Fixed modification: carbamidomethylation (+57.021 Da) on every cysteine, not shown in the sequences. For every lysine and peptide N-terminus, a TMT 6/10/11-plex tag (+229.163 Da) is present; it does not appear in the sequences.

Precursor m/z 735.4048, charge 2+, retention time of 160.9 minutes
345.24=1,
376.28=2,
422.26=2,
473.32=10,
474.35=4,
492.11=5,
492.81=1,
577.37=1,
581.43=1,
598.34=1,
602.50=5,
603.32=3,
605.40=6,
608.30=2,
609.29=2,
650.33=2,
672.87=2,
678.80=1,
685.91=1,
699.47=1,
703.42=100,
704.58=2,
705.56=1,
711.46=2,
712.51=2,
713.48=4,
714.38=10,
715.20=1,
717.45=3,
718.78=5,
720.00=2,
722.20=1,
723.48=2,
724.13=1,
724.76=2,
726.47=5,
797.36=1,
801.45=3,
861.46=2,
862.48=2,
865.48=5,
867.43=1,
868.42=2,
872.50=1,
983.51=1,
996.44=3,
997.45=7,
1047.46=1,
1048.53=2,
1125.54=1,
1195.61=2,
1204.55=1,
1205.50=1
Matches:
* DFIPGLM[+15.9949]YIR (90%)
Molecular formula: C66[13C]4H109N14[15N]O17S
Error: -0.0 ppm
Share of listed intensity explained: 9%
Bond coverage: 2 of 9
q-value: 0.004
Residues the ladder does not order: D1-F2, P4-R10
Identified fragments: 492.11 [b2], 605.40 [b3], 726.47 [parent-H2O^2], 865.48 [y7]

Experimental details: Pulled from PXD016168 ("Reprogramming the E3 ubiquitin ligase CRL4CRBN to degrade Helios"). Organism of origin: Homo sapiens. Experimental condition: run type: fraction series; strain: Jurkat; material: cells; health: T-cell acute lymphoblastic leukemia cell line; time: 4 hours; tmt channels: vehicle (DMSO) x3, ALV1 1 µM, ALV2 1 µM; fraction: 3. The digesting enzyme was trypsin. MS2 spectra: CID, acquired on Orbitrap Fusion Lumos. Fragments were measured at unit resolution, so match them within 0.5 m/z.